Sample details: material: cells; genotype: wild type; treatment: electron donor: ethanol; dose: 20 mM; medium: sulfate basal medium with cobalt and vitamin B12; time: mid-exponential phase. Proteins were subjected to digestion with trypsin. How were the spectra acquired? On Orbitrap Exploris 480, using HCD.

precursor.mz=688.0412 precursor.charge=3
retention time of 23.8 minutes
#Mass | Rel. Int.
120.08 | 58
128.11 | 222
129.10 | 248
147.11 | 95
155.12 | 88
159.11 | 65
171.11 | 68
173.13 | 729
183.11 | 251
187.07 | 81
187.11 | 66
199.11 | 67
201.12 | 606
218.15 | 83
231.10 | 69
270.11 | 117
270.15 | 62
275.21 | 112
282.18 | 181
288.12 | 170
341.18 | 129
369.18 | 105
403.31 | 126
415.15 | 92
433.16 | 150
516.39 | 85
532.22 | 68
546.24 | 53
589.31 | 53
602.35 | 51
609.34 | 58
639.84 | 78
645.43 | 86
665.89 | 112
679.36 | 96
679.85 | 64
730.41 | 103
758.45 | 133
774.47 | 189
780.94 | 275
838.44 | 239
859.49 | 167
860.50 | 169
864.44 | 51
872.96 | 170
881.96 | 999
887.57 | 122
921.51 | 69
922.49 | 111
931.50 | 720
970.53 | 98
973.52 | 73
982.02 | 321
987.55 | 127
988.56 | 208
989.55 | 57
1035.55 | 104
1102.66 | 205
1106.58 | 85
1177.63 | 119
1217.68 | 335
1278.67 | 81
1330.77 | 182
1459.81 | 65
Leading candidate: VTVSDTEIDSQIEEIKKK
Certainty: 0.99
PTMs: none | Calculated mass: 2061.0841 Da | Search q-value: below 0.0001 | Neutral mass: 2061.102 Da
Peak assignments: {"y1-H2O": 129.10, "y1": 147.11, "internal VS-CO": 159.11, "a2": 173.13, "b2-H2O": 183.11, "internal VS": 187.11, "b2": 201.12, "internal TE": 231.10, "y2": 275.21, "b3-H2O": 282.18, "y3": 403.31, "internal SDTE": 433.16, "y4": 516.39, "y10++": 609.34, "y5": 645.43, "y11++": 665.89, "y12++": 730.41, "y6": 774.47, "y13++": 780.94, "y14++": 838.44, "y15-H2O++": 872.96, "y15++": 881.96, "y7": 887.57, "y16-H2O++": 922.49, "y16++": 931.50, "y17-NH3++": 973.52, "y17++": 982.02, "y9": 1102.66, "y10": 1217.68, "y11": 1330.77, "y12": 1459.81}
Probable second peptide in the scan: GETVQTGVEAALAK, charge 2, m/z 687.37; its peaks: b2 187.07, y2 218.15, b3 288.12, y6 602.35, y8 758.45, y9 859.49, y10 987.55